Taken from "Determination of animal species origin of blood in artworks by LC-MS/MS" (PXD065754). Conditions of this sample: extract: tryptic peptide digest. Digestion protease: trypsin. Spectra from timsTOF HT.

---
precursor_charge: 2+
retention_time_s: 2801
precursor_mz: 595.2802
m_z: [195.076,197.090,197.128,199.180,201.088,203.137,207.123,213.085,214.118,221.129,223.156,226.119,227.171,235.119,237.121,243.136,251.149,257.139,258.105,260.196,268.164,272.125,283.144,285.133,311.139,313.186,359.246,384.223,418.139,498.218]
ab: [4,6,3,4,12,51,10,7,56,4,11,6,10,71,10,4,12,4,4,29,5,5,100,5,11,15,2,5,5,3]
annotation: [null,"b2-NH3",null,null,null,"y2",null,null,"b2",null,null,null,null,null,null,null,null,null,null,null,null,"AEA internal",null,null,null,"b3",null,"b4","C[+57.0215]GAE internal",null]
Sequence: VNVADC[+57.0215]GAEALA (confidence 60%)
Precursor neutral mass: 1188.546 Da